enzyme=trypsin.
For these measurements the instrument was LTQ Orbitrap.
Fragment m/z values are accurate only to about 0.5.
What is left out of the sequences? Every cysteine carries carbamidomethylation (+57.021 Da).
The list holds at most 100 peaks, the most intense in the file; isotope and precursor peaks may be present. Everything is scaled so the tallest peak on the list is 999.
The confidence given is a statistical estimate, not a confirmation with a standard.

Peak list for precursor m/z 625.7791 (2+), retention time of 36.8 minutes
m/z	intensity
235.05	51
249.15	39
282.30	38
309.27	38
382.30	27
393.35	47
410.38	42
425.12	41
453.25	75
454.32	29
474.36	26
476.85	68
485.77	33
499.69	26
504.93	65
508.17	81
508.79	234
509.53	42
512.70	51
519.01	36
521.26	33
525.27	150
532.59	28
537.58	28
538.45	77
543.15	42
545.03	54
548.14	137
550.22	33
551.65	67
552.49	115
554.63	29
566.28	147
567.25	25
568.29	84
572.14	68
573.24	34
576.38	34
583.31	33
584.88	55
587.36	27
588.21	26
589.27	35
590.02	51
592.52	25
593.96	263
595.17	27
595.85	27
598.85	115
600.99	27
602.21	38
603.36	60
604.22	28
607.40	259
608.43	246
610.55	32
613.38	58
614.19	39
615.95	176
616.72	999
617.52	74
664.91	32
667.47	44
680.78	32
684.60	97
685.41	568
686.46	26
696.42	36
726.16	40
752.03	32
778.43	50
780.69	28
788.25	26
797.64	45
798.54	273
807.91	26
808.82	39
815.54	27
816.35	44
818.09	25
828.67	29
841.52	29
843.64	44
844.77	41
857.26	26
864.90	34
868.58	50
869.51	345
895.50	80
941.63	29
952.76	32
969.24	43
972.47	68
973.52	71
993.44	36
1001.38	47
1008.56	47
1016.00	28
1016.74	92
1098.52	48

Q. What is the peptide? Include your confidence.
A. FSM(ox)ALCDQEK(+6)
Posterior probability: 0.99
Lower-ranked matches: nothing close

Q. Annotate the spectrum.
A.
ion	m/z
y2	282.30
b3	382.30
y3	410.38
b4	453.25
b4 M+1	454.32
y4-NH3	508.17
y8(2+)	508.79
y4	525.27
b5-H2O	548.14
y9(2+)	552.49
b5	566.28
b5 M+1	567.25
precursor-H2O(2+)	616.72
y5	685.41
y5 M+1	686.46
y6	798.54
b7	841.52
y7	869.51
y8	1016.74
b9	1098.52

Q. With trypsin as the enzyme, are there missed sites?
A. It has none.

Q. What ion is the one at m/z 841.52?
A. That peak, m/z 841.52, is b7: the first 7 residues (FSMALCD), charge 1+.

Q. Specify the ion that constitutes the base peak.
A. Ion precursor-H2O(2+) is the peak at m/z 616.72: the whole peptide after loss of water.